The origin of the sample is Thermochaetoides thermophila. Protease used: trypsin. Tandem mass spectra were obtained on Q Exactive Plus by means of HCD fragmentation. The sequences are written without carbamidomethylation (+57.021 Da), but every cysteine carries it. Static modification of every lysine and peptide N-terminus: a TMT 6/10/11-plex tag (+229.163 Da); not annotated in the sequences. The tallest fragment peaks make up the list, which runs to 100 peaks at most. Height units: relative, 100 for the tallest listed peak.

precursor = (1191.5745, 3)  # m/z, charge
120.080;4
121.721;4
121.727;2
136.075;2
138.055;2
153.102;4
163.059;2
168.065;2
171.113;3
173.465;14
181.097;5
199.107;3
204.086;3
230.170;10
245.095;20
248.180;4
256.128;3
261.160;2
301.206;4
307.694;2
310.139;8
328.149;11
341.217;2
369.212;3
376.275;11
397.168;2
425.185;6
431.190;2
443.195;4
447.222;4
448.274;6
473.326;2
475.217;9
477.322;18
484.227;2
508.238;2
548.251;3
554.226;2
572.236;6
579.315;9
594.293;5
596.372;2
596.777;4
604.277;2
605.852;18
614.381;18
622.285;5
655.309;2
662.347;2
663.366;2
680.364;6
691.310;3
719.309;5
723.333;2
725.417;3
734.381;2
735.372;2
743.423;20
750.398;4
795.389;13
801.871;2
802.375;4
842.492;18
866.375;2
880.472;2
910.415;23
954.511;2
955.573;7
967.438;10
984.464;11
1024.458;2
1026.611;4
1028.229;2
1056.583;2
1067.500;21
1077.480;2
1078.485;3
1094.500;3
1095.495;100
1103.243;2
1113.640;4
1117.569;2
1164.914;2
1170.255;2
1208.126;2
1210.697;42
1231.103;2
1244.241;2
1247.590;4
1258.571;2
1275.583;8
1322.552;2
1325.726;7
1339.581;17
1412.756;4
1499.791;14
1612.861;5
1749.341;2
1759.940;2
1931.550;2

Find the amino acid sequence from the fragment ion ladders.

The precursor at m/z 1191.5745, charge 3+, has a neutral mass of 3571.702 Da.

From the C-terminus, the y series, with water plus one proton (19.018) as its origin:
y1 376.275: +357.257 = K(+229.16)
y2 477.322: +101.047 = T
y3 614.381: +137.059 = H
y4 743.423: +129.042 = E
y5 842.492: +99.069 = V
y6 955.573: +113.081 = L/I
y7 1026.611: +71.038 = A
y8 1113.640: +87.029 = S
y9 1210.697: +97.057 = P
y10 1325.726: +115.029 = D
y11 1412.756: +87.030 = S
y12 1499.791: +87.035 = S
y13 1612.861: +113.070 = L/I
y14 1759.940: +147.079 = F
Intact peptide (MH+) less the final y ion: 1812.77 = residues left unassigned

Beginning at a proton (1.007), read the b ions from the N-terminus:
b1 301.206: +300.199 = A with the terminal +229.16
b2 448.274: +147.068 = F
b3 579.315: +131.041 = M
b4 680.364: +101.049 = T
b5 795.389: +115.025 = D
b6 910.415: +115.026 = D
b7 967.438: +57.023 = G
b8 1095.495: +128.057 = Q
b10 1339.581: +244.086 = a mass that would fit D + E, or M(+15.99) + P

Across the two ladders, b 1339.581 to the complement of y 1759.940: 474.20 = residues left unassigned

What the steps support is AFMTDDGQ<244.086><474.20>FLSSDPSALVEHTK; they leave the rest open. L = Leu or Ile.

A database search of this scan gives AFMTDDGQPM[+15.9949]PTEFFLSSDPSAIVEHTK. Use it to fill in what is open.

PM[+15.9949] weighs 244.088, for the gap of 244.086.
PTEF weighs 474.211, for the gap of 474.20.
Its calculated mass is 3571.726 Da, and the precursor gives 3571.702.

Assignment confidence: 0.99
Ion assignments: 120.080: F immonium, 171.113: internal PT-CO, 181.097: internal PT-H2O, 199.107: internal PT, 230.170: whole tag, 245.095: internal PM[+15.9949], 256.128: internal PSA, 261.160: internal FL, 301.206: b1, 307.694: y3++, 310.139: internal PTE-H2O, 328.149: internal PTE, 369.212: internal PSAI, 376.275: y1, 443.195: internal PM[+15.9949]PT, 448.274: b2, 475.217: internal PTEF, 477.322: y2, 572.236: internal PM[+15.9949]PTE, 579.315: b3, 596.372: y3-H2O, 605.852: y9++, 614.381: y3, 622.285: internal PTEFF, 662.347: b4-H2O, 663.366: y10++, 680.364: b4, 719.309: internal PM[+15.9949]PTEF, 725.417: y4-H2O, 735.372: internal PTEFFL, 743.423: y4, 750.398: y12++, 795.389: b5, 842.492: y5, 880.472: y14++, 910.415: b6, 955.573: y6, 967.438: b7, 1026.611: y7, 1067.500: a8, 1077.480: b8-H2O, 1078.485: b8-H2O 13C, 1095.495: b8, 1113.640: y8, 1117.569: y18++, 1170.255: parent-CH4SO+++, 1210.697: y9, 1231.103: y20-NH3++, 1275.583: b10-CH4SO, 1322.552: b10-NH3, 1325.726: y10, 1339.581: b10, 1412.756: y11, 1499.791: y12, 1612.861: y13, 1759.940: y14